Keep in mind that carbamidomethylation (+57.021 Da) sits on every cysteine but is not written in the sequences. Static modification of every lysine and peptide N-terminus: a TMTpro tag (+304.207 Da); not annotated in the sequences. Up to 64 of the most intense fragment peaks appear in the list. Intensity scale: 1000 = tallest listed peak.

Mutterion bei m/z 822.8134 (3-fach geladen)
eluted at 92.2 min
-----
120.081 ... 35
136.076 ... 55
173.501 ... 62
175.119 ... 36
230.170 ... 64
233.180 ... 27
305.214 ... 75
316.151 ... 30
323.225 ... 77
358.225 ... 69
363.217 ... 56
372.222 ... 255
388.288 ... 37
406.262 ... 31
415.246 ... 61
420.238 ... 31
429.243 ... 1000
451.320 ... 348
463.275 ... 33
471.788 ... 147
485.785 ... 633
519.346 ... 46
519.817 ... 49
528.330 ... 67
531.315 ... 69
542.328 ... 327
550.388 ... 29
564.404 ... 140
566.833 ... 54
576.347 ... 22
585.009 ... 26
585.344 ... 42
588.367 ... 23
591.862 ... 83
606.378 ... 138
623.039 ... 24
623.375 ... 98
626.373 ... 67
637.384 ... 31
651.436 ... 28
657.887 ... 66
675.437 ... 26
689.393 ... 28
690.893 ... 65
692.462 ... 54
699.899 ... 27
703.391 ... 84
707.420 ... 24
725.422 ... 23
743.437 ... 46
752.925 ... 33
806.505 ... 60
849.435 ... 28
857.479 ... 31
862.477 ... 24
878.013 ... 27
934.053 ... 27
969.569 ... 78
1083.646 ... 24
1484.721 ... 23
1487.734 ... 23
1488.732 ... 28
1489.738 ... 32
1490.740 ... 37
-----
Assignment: TLSHNLLVSEVYNQLK
Reliability: 0.99
Molecular formula: C99[13C]14H186N24[15N]4O32
Bonds covered: 14 of 15
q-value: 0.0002
From protein: Cullin-4B (Cul4b, A6JMK5)
Protein positions: 921-936
Measured neutral mass: 2465.418 Da
Residues the ladder does not order: S9-E10
Fragment assignments:
  451.320 y1
  564.404 y2
  692.462 y3
  806.505 y4
  969.569 y5
  406.262 b1
  519.346 b2
  606.378 b3
  743.437 b4
  372.222 b4^2+
  857.479 b5
  429.243 b5^2+
  485.785 b6^2+
  1083.646 b7
  542.328 b7^2+
  591.862 b8^2+
  699.899 b10^2+
  675.437 y3-17
  588.367 b3-18
  725.422 b4-18
  363.217 b4-18^2+
  420.238 b5-18^2+
  626.373 b9-18^2+
  690.893 b10-18^2+
  316.151 VSE internal
  136.076 immonium Y
  305.214 whole tag

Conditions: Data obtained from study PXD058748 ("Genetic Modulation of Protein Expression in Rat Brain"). Derived from Rattus norvegicus. Sample details: material: whole brain. The digesting enzyme was trypsin. Fragmentation by HCD; spectra measured on Orbitrap Fusion.